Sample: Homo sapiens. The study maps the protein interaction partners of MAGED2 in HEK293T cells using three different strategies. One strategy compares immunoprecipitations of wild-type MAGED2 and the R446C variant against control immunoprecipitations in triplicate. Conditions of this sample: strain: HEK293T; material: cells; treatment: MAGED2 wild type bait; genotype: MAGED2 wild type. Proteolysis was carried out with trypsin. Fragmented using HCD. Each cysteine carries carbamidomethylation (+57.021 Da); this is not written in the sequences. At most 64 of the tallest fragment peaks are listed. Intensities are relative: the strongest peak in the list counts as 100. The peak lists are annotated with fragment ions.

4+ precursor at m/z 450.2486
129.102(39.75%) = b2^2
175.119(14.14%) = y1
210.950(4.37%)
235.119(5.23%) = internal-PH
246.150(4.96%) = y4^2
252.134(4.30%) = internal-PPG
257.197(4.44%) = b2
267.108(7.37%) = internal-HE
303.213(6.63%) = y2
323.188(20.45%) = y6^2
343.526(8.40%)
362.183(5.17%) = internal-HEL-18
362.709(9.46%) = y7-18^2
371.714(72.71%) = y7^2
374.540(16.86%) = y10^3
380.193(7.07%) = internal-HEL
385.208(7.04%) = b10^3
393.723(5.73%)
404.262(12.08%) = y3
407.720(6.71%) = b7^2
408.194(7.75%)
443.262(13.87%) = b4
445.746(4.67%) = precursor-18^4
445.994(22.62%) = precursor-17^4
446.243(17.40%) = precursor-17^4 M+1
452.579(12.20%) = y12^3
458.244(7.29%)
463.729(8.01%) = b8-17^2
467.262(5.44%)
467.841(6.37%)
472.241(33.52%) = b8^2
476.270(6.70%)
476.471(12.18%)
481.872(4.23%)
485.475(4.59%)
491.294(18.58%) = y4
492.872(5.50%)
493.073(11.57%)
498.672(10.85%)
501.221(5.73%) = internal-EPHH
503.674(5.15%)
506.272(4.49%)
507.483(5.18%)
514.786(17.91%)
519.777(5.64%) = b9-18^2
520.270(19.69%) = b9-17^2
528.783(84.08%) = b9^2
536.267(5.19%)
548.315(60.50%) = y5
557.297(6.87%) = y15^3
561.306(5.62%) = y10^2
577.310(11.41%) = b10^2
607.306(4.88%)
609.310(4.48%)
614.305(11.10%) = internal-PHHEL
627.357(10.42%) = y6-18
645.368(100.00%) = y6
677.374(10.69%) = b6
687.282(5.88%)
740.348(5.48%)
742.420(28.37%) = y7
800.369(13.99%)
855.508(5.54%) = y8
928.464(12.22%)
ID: KKGEPHHELPPGSTKR 99%
Molecular formula: C78H128N26O23 | Precursor error: +0.4 ppm | Species: Homo sapiens | Observed mass: 1796.965 Da | Order not fixed by the main ion series: G3-E4, P5-H6